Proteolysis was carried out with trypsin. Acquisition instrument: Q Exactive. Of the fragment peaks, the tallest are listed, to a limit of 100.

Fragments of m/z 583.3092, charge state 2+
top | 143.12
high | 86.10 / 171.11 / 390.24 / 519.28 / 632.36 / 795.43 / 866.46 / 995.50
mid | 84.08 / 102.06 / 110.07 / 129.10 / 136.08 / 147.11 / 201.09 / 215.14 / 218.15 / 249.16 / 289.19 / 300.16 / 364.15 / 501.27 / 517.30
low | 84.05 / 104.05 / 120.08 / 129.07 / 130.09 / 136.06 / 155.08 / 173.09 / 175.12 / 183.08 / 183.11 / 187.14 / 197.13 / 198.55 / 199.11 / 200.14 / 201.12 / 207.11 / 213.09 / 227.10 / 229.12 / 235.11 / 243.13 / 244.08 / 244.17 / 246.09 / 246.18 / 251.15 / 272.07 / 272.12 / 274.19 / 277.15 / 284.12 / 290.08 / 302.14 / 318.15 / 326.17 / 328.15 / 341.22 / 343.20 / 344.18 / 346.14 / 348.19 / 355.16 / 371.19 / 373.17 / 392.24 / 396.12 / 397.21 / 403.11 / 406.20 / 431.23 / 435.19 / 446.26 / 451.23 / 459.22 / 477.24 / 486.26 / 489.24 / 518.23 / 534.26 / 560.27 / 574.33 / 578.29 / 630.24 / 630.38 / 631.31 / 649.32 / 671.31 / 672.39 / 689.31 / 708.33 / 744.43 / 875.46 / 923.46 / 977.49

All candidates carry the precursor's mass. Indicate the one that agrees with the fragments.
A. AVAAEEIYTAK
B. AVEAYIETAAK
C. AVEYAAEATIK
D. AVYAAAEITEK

AVEAYIETAAK (B).

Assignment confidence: almost certain
Marked peaks: 84.05 [imm. E-H2O] | 84.08 [imm. K-NH3] | 86.10 [imm. L/I] | 102.06 [imm. E] | 129.10 [y1-H2O] | 130.09 [y1-NH3] | 136.08 [imm. Y] | 143.12 [a2] | 147.11 [y1] | 155.08 [internal-TA-H2O] | 171.11 [b2] | 173.09 [internal-TA] | 183.08 [internal-EA-H2O] | 200.14 [y2-H2O] | 201.09 [internal-EA] | 201.12 [y2-NH3] | 207.11 [internal-AY-CO] | 215.14 [internal-IE-CO] | 218.15 [y2] | 229.12 [internal-VE] | 235.11 [internal-AY] | 243.13 [internal-IE] | 249.16 [internal-YI-CO] | 277.15 [internal-YI] | 284.12 [internal-ETA-H2O] | 289.19 [y3] | 300.16 [b3] | 302.14 [internal-ETA] | 326.17 [internal-IET-H2O] | 343.20 [a4] | 344.18 [internal-IET] | 346.14 [internal-EAY-H2O] | 348.19 [internal-AYI] | 364.15 [internal-EAY] | 371.19 [b4] | 373.17 [internal-ETAA] | 390.24 [y4] | 406.20 [internal-YIE] | 477.24 [internal-EAYI] | 501.27 [y5-H2O] | 519.28 [y5] | 534.26 [b5] | 632.36 [y6] | 795.43 [y7] | 866.46 [y8] | 977.49 [y9-H2O] | 995.50 [y9]
Apparently also in the isolation window: EC[+57.0215]MNIAEAVK (2+), giving 246.18 [y2] | 290.08 [b2] | 446.26 [y4] | 517.30 [y5] | 630.38 [y6] | 744.43 [y7] | 875.46 [y8]